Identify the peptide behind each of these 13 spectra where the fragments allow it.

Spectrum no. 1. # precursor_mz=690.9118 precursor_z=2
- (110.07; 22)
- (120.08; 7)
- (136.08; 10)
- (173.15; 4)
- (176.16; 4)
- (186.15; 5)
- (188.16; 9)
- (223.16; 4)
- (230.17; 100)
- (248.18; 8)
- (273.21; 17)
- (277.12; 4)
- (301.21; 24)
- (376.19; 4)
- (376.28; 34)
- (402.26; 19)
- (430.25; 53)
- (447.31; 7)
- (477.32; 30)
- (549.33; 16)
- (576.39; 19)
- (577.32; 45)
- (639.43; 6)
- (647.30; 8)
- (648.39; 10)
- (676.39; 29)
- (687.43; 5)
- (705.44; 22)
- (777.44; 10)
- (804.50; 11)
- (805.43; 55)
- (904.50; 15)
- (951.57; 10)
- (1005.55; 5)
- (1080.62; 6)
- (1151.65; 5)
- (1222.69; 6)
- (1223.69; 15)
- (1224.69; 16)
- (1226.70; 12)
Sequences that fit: {"(+229.16)-AFEVN(+0.98)ITK(+229.16)": "90%", "(+229.16)-AEFVN(+0.98)ITK(+229.16)": "10%"}
Two adjacent residues could be the other way round.
PTMs: a TMT 6/10/11-plex tag on the N-terminus, deamidation on N5 and a TMT 6/10/11-plex tag on K8
Precursor error: +1.8 ppm
Intensity explained: 56%
Bonds covered: 5 of 7
Explained peaks for the first candidate:
* 230.17 = whole tag
* 577.32 = b3
* 376.28 = y1
* 477.32 = y2
* 676.39 = b4
* 301.21 = b1
* 705.44 = y4
* 273.21 = a1
* 549.33 = a3
* 904.50 = b6
* 804.50 = y5
* 648.39 = a4
* 120.08 = F immonium
* 1080.62 = y7
* 1005.55 = b7
* 687.43 = y4-H2O
* 376.19 = internal FEV
* 277.12 = internal FE

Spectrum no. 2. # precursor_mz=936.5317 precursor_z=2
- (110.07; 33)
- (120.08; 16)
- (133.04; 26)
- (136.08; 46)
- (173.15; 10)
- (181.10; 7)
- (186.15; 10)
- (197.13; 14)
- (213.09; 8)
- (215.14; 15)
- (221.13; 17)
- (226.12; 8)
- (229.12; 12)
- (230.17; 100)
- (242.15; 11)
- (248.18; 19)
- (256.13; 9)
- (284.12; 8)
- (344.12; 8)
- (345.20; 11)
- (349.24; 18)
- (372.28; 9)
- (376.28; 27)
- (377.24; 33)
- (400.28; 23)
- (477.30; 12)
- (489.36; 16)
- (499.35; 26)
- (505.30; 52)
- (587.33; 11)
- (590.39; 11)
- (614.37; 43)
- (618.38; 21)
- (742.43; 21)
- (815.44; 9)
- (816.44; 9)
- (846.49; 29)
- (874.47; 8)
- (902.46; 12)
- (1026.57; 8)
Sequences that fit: {"(+229.16)-FQLLN(+0.98)FSSSELK(+229.16)": "99%"}
PTMs: a TMT 6/10/11-plex tag on the N-terminus, deamidation on N5 and a TMT 6/10/11-plex tag on K12
Precursor error: +2.3 ppm
Intensity explained: 44%
Bonds covered: 6 of 11
Explained peaks:
* 230.17 = whole tag
* 505.30 = b2
* 377.24 = b1
* 846.49 = b5
* 376.28 = y1
* 618.38 = b3
* 349.24 = a1
* 120.08 = F immonium
* 489.36 = y2
* 477.30 = a2
* 590.39 = a3
* 1026.57 = y7

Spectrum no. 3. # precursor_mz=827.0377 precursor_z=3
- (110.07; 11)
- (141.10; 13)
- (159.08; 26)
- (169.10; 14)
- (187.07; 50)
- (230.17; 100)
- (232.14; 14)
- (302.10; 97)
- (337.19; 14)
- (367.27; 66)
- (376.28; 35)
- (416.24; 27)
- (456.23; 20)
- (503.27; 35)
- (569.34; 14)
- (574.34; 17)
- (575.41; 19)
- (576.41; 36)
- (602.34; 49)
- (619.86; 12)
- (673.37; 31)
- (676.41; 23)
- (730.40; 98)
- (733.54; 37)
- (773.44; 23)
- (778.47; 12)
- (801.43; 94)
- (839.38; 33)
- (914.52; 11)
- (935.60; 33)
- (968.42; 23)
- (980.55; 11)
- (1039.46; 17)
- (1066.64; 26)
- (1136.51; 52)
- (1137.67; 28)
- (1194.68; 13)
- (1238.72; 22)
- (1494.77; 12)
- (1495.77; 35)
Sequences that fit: {"(+229.16)-ADSVAGAIQ(+0.98)SDPAEGS(+79.97)QESHGR": "85%", "(+229.16)-ADSVAGAIQ(+0.98)SDPAEGSQES(+79.97)HGR": "10%"}
These differ only in where the modification sits.
PTMs: a TMT 6/10/11-plex tag on the N-terminus, deamidation on Q9 and phosphorylation on S16
Precursor error: +2.0 ppm
Intensity explained: 50%
Bonds covered: 9 of 21
Explained peaks for the first candidate:
* 230.17 = whole tag
* 730.40 = b6
* 801.43 = b7
* 1136.51 = y11-H3PO4
* 602.34 = b4
* 503.27 = b3
* 839.38 = y8-H3PO4
* 673.37 = b5
* 416.24 = b2
* 773.44 = a7
* 968.42 = y9-H3PO4
* 456.23 = y4
* 574.34 = a4
* 1039.46 = y10-H3PO4
* 232.14 = y2
* 914.52 = b8
* 110.07 = H immonium

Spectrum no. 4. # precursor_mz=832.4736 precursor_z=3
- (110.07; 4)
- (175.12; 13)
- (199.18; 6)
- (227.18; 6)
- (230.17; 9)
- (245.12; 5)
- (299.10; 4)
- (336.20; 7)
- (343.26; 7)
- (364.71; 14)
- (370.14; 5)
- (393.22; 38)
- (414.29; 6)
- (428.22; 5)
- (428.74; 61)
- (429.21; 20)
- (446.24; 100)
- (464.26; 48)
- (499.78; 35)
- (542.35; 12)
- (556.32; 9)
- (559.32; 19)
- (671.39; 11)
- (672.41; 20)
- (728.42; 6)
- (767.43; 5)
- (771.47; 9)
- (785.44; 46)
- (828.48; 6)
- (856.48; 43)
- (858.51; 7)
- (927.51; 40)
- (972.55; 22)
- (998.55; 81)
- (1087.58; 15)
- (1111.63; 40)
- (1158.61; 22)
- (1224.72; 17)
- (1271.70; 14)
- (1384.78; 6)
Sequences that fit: {"(+229.16)-IAQEGGAAALLIAN(+0.98)NSVLIPSSR": "95%"}
PTMs: a TMT 6/10/11-plex tag on the N-terminus and deamidation on N14
Precursor error: +1.3 ppm
Intensity explained: 73%
Bonds covered: 20 of 22
Explained peaks:
* 446.24 = y4
* 998.55 = b9
* 785.44 = b6
* 856.48 = b7
* 927.51 = b8
* 1111.63 = b10
* 1158.61 = y11
* 972.55 = y9
* 429.21 = y4-NH3
* 672.41 = y6
* 559.32 = y5
* 1224.72 = b11
* 1087.58 = y10
* 1271.70 = y12
* 175.12 = y1
* 542.35 = b3
* 671.39 = b4
* 771.47 = y7
* 230.17 = whole tag
* 858.51 = y8
* 343.26 = b1
* 414.29 = b2
* 828.48 = a7
* 1384.78 = y13
* 728.42 = b5
* 227.18 = internal LL
* 199.18 = internal LL-CO
* 428.22 = y4-H2O
* 767.43 = b6-H2O
* 245.12 = y2-NH3

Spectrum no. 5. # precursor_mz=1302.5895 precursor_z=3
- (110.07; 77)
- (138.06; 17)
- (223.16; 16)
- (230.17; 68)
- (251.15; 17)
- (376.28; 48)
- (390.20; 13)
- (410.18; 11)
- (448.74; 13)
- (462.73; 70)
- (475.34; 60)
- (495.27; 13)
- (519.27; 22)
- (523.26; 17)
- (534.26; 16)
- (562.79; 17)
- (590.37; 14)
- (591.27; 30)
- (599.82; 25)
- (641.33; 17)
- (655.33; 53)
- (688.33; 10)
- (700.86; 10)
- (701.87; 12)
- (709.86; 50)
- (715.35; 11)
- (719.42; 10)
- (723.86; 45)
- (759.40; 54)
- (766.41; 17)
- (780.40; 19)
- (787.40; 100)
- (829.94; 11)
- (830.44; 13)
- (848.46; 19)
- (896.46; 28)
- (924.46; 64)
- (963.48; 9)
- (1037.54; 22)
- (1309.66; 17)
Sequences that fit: {"(+229.16)-C(+57.02)GSGPVHISGQHLVAVEEDAES(+79.97)EDEDEEDVK(+229.16) with an M+1 precursor": "99%"}
PTMs: a TMT 6/10/11-plex tag on the N-terminus, carbamidomethylation on C1, phosphorylation on S22 and a TMT 6/10/11-plex tag on K31
Intensity explained: 84%
Bonds covered: 18 of 30
Explained peaks:
* 787.40 = b6
* 110.07 = H immonium
* 462.73 = b7++
* 230.17 = whole tag
* 924.46 = b7
* 475.34 = y2
* 759.40 = a6
* 655.33 = b11++
* 376.28 = y1
* 723.86 = b12++
* 591.27 = b4
* 896.46 = a7
* 1037.54 = b8
* 519.27 = b8++
* 848.46 = y5
* 780.40 = b13++
* 1309.66 = b11
* 251.15 = internal HI
* 562.79 = b9++
* 534.26 = b3
* 223.16 = internal HI-CO
* 590.37 = y3
* 830.44 = y5-H2O
* 390.20 = b1
* 410.18 = internal SGQH
* 829.94 = b14++
* 715.35 = b12-NH3++
* 719.42 = y4
* 688.33 = b5
* 963.48 = y6

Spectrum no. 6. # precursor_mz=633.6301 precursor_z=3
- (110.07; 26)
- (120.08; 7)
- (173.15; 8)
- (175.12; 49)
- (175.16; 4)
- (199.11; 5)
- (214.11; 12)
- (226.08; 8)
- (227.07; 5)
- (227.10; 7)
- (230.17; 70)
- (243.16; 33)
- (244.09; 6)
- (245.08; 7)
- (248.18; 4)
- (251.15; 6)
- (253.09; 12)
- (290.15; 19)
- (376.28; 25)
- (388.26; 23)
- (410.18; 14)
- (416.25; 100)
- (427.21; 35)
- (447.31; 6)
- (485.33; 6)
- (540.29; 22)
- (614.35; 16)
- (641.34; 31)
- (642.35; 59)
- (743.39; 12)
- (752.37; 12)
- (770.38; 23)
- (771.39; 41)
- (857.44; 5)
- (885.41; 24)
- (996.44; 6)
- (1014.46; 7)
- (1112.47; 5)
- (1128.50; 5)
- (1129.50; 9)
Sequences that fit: {"(+229.16)-WPEENEN(+0.98)ETLHN(+0.98)R": "99%"}
PTMs: a TMT 6/10/11-plex tag on the N-terminus, deamidation on N7 and deamidation on N12
Precursor error: +2.1 ppm
Intensity explained: 83%
Bonds covered: 9 of 12
Explained peaks:
* 416.25 = b1
* 230.17 = whole tag
* 642.35 = b3
* 175.12 = y1
* 771.39 = b4
* 427.21 = y3
* 641.34 = y5
* 110.07 = H immonium
* 388.26 = a1
* 770.38 = y6
* 540.29 = y4
* 290.15 = y2
* 614.35 = a3
* 410.18 = y3-NH3
* 752.37 = y6-H2O
* 743.39 = a4
* 214.11 = y3++
* 253.09 = internal HN(+0.98)
* 1129.50 = b7
* 226.08 = internal EN-H2O
* 227.10 = internal PE
* 245.08 = internal EN(+0.98)
* 244.09 = internal EN
* 251.15 = internal LH
* 199.11 = internal PE-CO
* 227.07 = internal EN(+0.98)-H2O
* 1128.50 = y9
* 1112.47 = b7-NH3

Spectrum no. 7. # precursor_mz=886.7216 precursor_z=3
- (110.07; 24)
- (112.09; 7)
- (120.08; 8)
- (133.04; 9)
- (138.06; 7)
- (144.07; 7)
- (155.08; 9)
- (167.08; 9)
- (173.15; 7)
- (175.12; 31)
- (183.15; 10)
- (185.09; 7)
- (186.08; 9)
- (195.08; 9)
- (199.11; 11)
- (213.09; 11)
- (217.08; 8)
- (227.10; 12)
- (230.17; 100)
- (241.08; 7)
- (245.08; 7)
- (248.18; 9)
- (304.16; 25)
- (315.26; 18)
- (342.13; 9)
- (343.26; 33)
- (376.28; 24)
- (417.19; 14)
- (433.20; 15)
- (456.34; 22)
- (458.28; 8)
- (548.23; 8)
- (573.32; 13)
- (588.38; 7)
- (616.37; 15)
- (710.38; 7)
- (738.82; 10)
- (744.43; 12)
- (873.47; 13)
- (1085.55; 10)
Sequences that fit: {"(+229.16)-LLC(+57.02)QEET(+79.97)PEATEDERDEER": "80%", "(+229.16)-LLC(+57.02)QEETPEAT(+79.97)EDERDEER": "20%"}
These differ only in where the modification sits.
Explained peaks for the first candidate:
* 230.17 = whole tag
* 343.26 = b1
* 175.12 = y1
* 304.16 = y2
* 456.34 = b2
* 315.26 = a1
* 616.37 = b3
* 433.20 = y3
* 417.19 = y6++
* 873.47 = b5
* 744.43 = b4
* 1085.55 = b7-H3PO4
* 133.04 = C(cam) immonium
* 548.23 = y4
* 112.09 = R-NH3 immonium
* 588.38 = a3

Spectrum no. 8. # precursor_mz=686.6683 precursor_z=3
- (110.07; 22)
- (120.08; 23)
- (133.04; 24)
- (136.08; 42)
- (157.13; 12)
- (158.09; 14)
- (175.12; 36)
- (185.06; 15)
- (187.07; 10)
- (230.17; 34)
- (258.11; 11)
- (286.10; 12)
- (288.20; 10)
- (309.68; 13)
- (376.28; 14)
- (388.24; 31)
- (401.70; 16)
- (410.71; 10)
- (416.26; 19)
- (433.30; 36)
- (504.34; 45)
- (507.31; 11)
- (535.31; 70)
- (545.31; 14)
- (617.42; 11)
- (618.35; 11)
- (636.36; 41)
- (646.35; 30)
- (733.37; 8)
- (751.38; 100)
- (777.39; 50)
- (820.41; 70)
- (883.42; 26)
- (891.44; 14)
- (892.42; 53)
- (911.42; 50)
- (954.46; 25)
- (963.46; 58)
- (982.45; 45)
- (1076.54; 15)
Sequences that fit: {"(+229.16)-GTFTDC(+57.02)ALAN(+0.98)MTQ(+0.98)QIR": "90%", "(+229.16)-GTFTDC(+57.02)ALAN(+0.98)MTQQ(+0.98)IR": "10%"}
These differ only in where the modification sits.
PTMs: a TMT 6/10/11-plex tag on the N-terminus, carbamidomethylation on C6, deamidation on N10 and deamidation on Q13
Precursor error: +3.4 ppm
Intensity explained: 71%
Bonds covered: 14 of 15
Explained peaks for the first candidate:
* 751.38 = b5
* 535.31 = b3
* 963.46 = y8
* 892.42 = y7
* 777.39 = y6
* 911.42 = b6
* 982.45 = b7
* 636.36 = b4
* 175.12 = y1
* 230.17 = whole tag
* 388.24 = b2
* 646.35 = y5
* 883.42 = a6
* 954.46 = a7
* 133.04 = C(cam) immonium
* 120.08 = F immonium
* 416.26 = y3
* 1076.54 = y9
* 158.09 = y1-NH3
* 545.31 = y4
* 258.11 = internal Q(+0.98)Q
* 507.31 = a3
* 618.35 = b4-H2O
* 187.07 = internal AN(+0.98)
* 288.20 = y2
* 733.37 = b5-H2O

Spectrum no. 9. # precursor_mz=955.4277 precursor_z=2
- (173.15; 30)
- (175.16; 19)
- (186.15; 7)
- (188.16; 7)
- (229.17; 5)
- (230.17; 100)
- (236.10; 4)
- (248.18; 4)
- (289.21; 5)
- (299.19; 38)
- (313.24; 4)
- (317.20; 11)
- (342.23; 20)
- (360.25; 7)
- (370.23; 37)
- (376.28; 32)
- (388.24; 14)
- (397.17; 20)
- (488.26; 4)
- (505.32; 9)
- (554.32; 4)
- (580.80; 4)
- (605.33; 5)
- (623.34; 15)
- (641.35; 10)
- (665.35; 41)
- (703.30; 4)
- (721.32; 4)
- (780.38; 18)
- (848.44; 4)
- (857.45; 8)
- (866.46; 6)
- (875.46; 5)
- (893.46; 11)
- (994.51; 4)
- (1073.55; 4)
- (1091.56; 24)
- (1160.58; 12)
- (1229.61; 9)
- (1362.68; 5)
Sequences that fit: {"(+229.16)-S(+79.97)APSS(+79.97)PTLDC(+57.02)EK(+229.16)": "50%", "(+229.16)-SAPS(+79.97)S(+79.97)PTLDC(+57.02)EK(+229.16)": "45%"}
These differ only in where the modification sits.
Explained peaks for the first candidate:
* 230.17 = whole tag
* 665.35 = y3
* 370.23 = b2-H3PO4
* 376.28 = y1
* 1091.56 = y7
* 397.17 = b1
* 780.38 = y4
* 1160.58 = y8-H3PO4
* 893.46 = y5
* 505.32 = y2
* 875.46 = y5-H2O
* 994.51 = y6
* 1073.55 = y7-H2O
* 721.32 = b5-H3PO4
* 580.80 = y8-H3PO4++
* 554.32 = b4-H3PO4

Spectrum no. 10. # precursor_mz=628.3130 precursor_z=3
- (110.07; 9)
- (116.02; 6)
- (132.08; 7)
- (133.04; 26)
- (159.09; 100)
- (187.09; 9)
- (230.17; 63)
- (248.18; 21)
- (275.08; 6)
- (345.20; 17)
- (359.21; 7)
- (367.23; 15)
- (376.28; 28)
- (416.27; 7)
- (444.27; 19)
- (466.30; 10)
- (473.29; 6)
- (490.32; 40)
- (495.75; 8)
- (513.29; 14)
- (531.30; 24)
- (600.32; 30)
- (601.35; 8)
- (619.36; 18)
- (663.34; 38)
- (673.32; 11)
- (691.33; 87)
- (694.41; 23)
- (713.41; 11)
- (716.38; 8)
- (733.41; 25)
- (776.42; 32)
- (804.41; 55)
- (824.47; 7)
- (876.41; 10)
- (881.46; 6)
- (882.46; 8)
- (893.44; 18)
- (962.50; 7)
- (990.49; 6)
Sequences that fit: {"(+229.16)-N(+0.98)VSC(+57.02)LWC(+57.02)NENK(+229.16)": "99%"}
PTMs: a TMT 6/10/11-plex tag on the N-terminus, deamidation on N1, carbamidomethylation on C4, carbamidomethylation on C7 and a TMT 6/10/11-plex tag on K11
Precursor error: +2.8 ppm
Intensity explained: 79%
Bonds covered: 10 of 10
Explained peaks:
* 159.09 = W immonium
* 691.33 = b4
* 230.17 = whole tag
* 804.41 = b5
* 490.32 = y2
* 663.34 = a4
* 776.42 = a5
* 376.28 = y1
* 133.04 = C(cam) immonium
* 733.41 = y4
* 531.30 = b3
* 444.27 = b2
* 893.44 = y5
* 619.36 = y3
* 345.20 = b1
* 513.29 = b3-H2O
* 673.32 = b4-H2O
* 876.41 = y5-NH3
* 601.35 = y3-H2O
* 716.38 = y4-NH3
* 416.27 = a2
* 962.50 = a6
* 473.29 = y2-NH3
* 990.49 = b6
* 275.08 = internal C(+57.02)N

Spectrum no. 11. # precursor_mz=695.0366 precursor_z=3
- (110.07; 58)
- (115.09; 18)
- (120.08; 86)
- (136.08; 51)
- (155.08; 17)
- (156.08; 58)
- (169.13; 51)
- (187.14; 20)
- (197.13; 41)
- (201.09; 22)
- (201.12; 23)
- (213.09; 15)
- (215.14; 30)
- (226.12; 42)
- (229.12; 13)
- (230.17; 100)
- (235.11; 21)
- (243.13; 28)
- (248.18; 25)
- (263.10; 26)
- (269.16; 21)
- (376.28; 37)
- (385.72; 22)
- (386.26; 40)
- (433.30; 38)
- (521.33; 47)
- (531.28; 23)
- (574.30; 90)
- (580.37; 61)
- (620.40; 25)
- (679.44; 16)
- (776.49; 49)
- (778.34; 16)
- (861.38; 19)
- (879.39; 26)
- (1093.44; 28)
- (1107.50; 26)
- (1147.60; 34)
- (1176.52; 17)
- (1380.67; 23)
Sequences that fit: {"(+229.16)-WN(+0.98)C(+57.02)STLDSLPVFGK(+229.16)": "99%"}
PTMs: a TMT 6/10/11-plex tag on the N-terminus, deamidation on N2, carbamidomethylation on C3 and a TMT 6/10/11-plex tag on K14
Precursor error: +0.9 ppm
Intensity explained: 37%
Bonds covered: 9 of 13
Explained peaks:
* 230.17 = whole tag
* 120.08 = F immonium
* 580.37 = y3
* 776.49 = y5
* 433.30 = y2
* 376.28 = y1
* 1107.50 = b7
* 879.39 = b5
* 531.28 = b2
* 861.38 = b5-H2O
* 1176.52 = b8-H2O
* 778.34 = b4
* 679.44 = y4

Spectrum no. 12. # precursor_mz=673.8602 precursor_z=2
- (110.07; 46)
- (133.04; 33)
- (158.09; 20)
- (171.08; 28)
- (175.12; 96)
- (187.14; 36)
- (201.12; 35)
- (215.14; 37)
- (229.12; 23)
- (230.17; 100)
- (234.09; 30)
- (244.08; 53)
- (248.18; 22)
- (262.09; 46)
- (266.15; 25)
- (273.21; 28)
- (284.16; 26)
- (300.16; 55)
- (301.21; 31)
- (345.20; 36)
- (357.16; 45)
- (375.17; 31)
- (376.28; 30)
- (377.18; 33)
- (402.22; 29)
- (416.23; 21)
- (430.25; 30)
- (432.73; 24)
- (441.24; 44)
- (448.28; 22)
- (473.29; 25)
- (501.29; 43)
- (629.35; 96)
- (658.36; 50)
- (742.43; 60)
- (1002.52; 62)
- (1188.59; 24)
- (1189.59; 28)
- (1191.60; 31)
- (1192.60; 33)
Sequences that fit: {"(+229.16)-DGVQLVESN(+0.98)R": "99%"}
PTMs: a TMT 6/10/11-plex tag on the N-terminus and deamidation on N9
Precursor error: +1.3 ppm
Intensity explained: 38%
Bonds covered: 7 of 9
Explained peaks:
* 230.17 = whole tag
* 175.12 = y1
* 629.35 = b4
* 1002.52 = y9
* 742.43 = b5
* 501.29 = b3
* 345.20 = b1
* 377.18 = y3
* 402.22 = b2
* 473.29 = a3
* 158.09 = y1-NH3

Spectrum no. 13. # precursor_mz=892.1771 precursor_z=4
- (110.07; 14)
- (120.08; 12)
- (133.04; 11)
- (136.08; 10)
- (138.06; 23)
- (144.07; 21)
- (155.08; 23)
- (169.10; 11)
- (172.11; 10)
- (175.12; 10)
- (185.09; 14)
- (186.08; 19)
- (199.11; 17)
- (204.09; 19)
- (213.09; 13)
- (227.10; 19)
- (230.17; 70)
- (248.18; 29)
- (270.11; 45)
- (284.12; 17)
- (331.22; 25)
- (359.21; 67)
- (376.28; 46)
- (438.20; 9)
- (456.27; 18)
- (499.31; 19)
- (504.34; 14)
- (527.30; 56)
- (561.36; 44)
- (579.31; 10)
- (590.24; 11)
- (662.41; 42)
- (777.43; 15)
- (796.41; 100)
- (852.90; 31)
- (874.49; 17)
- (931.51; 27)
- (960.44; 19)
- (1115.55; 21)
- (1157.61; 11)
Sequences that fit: no confident match

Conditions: The material is from Mus musculus. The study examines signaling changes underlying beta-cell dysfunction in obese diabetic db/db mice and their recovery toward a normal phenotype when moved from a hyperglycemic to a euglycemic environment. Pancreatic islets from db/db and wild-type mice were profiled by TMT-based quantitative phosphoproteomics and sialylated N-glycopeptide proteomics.